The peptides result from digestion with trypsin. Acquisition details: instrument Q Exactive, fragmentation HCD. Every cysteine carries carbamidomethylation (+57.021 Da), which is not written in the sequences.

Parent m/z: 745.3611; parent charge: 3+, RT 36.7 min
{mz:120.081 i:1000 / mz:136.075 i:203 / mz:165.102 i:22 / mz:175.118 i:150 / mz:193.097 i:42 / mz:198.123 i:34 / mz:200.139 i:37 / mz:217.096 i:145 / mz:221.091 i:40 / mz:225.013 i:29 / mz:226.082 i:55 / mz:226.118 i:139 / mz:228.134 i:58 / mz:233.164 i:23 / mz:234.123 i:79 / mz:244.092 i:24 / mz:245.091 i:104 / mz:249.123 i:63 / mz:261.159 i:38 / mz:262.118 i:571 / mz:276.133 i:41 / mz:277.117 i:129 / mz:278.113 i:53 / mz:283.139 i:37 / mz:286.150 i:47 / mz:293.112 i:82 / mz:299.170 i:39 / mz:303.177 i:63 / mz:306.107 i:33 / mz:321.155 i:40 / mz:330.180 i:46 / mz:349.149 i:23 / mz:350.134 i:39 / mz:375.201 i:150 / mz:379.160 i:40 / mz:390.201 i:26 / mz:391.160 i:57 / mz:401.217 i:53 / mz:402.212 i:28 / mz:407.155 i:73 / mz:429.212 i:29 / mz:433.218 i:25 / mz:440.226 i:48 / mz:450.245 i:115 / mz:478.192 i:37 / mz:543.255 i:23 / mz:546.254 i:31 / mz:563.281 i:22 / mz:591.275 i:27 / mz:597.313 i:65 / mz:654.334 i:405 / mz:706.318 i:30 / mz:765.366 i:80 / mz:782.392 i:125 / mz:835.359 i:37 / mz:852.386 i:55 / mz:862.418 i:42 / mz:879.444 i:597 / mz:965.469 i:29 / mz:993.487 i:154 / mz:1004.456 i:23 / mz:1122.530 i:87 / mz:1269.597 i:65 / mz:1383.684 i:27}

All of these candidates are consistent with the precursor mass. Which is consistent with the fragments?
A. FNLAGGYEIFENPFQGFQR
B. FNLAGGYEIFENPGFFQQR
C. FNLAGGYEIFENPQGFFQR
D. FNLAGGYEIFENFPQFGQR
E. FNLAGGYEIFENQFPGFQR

C fits best. Count of matched b and y ions: 13 for A, 12 for B, 15 for C, 11 for D and 12 for E.

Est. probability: 99%
Identified fragments: 120.081 = imm F | 136.075 = imm Y | 175.118 = y1 | 193.097 = internal GY-CO | 198.123 = internal PQ-CO | 200.139 = internal NL-CO | 221.091 = internal GY | 226.082 = internal EN-H2O | 226.118 = internal PQ | 228.134 = internal NL | 233.164 = internal IF-CO | 234.123 = a2 | 244.092 = internal EN | 245.091 = b2-NH3 | 249.123 = internal FE-CO | 261.159 = internal IF | 262.118 = b2 | 276.133 = internal FQ | 277.117 = internal FE | 278.113 = internal GGY | 283.139 = internal PQG | 286.150 = y2-NH3 | 293.112 = internal YE | 299.170 = internal NLA | 303.177 = y2 | 349.149 = internal AGGY | 350.134 = internal GYE | 375.201 = b3 | 390.201 = internal EIF | 391.160 = internal FEN | 407.155 = internal GGYE | 429.212 = b4-NH3 | 433.218 = y3-NH3 | 440.226 = y7 2+ | 450.245 = y3 | 543.255 = b6-NH3 | 597.313 = y4 | 654.334 = y5 | 706.318 = b7-NH3 | 765.366 = y6-NH3 | 782.392 = y6 | 835.359 = b8-NH3 | 852.386 = b8 | 862.418 = y7-NH3 | 879.444 = y7 | 965.469 = b9 | 993.487 = y8 | 1122.530 = y9 | 1269.597 = y10